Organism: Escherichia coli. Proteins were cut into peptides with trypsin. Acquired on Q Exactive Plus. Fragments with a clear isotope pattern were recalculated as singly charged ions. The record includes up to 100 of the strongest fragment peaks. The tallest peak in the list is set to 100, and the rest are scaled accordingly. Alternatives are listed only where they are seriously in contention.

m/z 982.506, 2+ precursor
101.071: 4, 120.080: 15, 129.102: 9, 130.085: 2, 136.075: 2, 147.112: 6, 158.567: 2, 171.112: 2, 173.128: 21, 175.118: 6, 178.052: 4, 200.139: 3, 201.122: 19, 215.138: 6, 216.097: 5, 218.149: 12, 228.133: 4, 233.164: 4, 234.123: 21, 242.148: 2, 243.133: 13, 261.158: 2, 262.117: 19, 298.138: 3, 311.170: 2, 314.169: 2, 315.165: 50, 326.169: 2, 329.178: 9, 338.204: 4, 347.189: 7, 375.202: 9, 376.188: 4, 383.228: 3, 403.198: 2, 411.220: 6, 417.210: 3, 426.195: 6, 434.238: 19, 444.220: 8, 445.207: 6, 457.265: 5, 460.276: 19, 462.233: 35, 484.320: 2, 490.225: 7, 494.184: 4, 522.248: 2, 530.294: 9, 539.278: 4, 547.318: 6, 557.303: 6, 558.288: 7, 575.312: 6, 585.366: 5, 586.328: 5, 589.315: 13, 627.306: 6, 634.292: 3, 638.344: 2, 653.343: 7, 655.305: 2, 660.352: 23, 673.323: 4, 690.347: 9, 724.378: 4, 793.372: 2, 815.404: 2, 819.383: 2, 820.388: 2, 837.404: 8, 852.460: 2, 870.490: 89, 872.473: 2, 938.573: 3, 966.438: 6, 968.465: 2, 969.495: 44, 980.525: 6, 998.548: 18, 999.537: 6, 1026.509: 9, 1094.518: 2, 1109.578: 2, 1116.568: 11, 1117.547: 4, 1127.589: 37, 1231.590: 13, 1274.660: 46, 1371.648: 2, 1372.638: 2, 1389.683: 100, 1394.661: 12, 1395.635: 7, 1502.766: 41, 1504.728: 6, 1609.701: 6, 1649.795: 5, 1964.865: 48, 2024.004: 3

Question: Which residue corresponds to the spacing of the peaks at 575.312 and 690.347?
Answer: The distance between the peaks is 115.035, which fits the residue mass of aspartate (D), 115.027.

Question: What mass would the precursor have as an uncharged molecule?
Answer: Using (m/z − 1.00728) × 2, the mass is 1962.997 Da.

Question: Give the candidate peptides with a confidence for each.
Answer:
- SLNFLDFEQPIAELEAK - 0.99

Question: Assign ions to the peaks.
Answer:
1389.68	y(12)
870.49	y(8)
315.17	b(3)
1274.66	y(11)
1502.77	y(13)
1127.59	y(10)
462.23	b(4)
660.35	y(6)
173.13	a(2)
234.12	int. NF-CO
434.24	a(4)
460.28	y(4)
201.12	b(2)
262.12	int. NF
998.55	y(9)
120.08	immonium F
589.32	y(5)
243.13	int. EL
218.15	y(2)
375.20	int. LNF
690.35	b(6)
129.10	y(1)-H2O
329.18	y(3)-H2O
837.40	b(7)
444.22	b(4)-H2O
347.19	y(3)
558.29	b(5)-NH3
653.34	int. PIAELE
490.23	int. NFLD
547.32	a(5)
575.31	b(5)
557.30	b(5)-H2O
411.22	int. PIAE
980.53	y(9)-H2O
147.11	y(1)
215.14	int. EL-CO
445.21	b(4)-NH3
1504.73	b(13)
228.13	int. LN
376.19	int. FLD
673.32	b(6)-NH3
233.16	int. FL-CO
101.07	immonium Q
298.14	b(3)-NH3
200.14	y(2)-H2O
130.09	y(1)-NH3
820.39	b(7)-NH3
261.16	int. FL
314.17	int. IAE
1109.58	y(10)-H2O
1094.52	b(9)